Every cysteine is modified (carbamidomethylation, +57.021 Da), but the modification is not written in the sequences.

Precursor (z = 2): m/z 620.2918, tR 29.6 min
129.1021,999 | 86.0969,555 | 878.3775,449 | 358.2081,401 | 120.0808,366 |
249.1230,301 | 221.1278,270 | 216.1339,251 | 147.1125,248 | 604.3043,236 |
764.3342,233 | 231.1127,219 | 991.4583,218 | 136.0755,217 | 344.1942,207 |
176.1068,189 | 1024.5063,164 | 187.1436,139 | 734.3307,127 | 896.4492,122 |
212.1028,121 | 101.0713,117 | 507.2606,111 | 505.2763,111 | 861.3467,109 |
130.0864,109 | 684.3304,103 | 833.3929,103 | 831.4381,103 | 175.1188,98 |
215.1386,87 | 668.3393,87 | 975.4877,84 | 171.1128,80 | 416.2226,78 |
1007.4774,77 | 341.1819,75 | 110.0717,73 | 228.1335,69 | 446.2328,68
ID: FTINCGTNNAK
Estimated probability: 99%
Modified residues: only the fixed ones
Theoretical neutral mass: 1238.5714 Da
Matched intensity: 63%
Bond coverage: 6 of 10
Source protein: Tripeptidyl-peptidase 2 (100122357, A0A7M7IQV3)
Protein positions: 528-538
Taxon: Nasonia vitripennis
Observed mass: 1238.569 Da
Order taken from the database: F1-T2, G6-T7, N8-A10
Fragment annotation: 147.11 [y1], 446.23 [y4], 604.30 [y6], 764.33 [y7], 878.38 [y8], 991.46 [y9], 249.12 [b2], 129.10 [y1-H2O], 130.09 [y1-NH3], 861.35 [y8-NH3], 231.11 [b2-H2O], 344.19 [b3-H2O], 221.13 [a2], 187.14 [internal TI-CO], 215.14 [internal TI], 228.13 [internal IN], 86.10 [Imm-L/I], 120.08 [Imm-F]
Probably co-isolated: GGGKPESAQASGPNISCLK (3+, m/z 619.98): 507.26 [y4], 684.33 [b8], 831.44 [y7], 975.49 [y9]

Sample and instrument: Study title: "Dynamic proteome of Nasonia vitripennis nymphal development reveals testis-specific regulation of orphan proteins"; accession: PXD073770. The biological source of the sample is Nasonia vitripennis. The peptides result from digestion with trypsin. Tandem mass spectra were obtained on Q Exactive HF.